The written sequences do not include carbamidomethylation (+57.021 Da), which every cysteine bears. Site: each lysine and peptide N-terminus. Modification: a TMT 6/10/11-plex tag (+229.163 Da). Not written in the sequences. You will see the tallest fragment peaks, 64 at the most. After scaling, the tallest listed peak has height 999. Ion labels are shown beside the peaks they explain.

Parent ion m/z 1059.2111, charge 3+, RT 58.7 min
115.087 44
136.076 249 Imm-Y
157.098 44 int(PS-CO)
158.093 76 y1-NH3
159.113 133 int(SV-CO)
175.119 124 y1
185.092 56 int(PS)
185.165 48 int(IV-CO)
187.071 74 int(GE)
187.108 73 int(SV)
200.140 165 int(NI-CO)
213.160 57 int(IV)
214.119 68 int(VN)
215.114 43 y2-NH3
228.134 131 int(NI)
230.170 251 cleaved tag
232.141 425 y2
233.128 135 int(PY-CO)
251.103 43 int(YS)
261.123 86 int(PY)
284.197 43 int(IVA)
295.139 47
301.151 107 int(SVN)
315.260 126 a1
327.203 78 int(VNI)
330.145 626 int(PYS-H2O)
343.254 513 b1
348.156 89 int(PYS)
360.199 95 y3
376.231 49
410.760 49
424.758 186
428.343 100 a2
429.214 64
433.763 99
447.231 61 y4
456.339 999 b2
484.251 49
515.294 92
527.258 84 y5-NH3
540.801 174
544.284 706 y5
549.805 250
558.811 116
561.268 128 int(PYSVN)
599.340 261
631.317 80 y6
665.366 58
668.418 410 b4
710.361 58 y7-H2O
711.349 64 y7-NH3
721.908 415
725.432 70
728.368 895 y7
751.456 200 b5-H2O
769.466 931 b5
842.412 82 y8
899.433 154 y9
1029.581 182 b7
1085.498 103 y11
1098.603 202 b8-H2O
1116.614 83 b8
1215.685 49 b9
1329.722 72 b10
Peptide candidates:
  LIPDTPYSVNIVALYSDGEGNPSPSQGR, 99%
PTMs: only the fixed ones
Formula: C137[13C]4H220N35[15N]O47
Monoisotopic mass: 3174.6036 Da
Mass error: +2.5 ppm
Explained intensity: 83%
Bonds covered: 18 of 27
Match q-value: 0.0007
Protein match: Collagen alpha-1(XII) chain (Col12a1, Q60847)
Organism: Mus musculus
Order not fixed by the main ion series: P3-D4, P6-Y7, I11-D17, G18-E19

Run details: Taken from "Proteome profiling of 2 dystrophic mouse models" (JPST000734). The sample originates from Mus musculus. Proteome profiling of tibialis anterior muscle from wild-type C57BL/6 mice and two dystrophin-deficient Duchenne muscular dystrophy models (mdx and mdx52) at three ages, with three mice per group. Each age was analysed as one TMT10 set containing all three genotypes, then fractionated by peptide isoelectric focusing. Recorded for this sample: strain: C57BL/6 background; material: tibialis anterior muscle; health: mixed: healthy and Duchenne muscular dystrophy models; time: 80 weeks of age; multiplexed genotypes: wild type, mdx, mdx52 (3 mice each); fraction: IEF fraction 14. The proteins had been digested by trypsin. Acquisition: HCD on Q Exactive.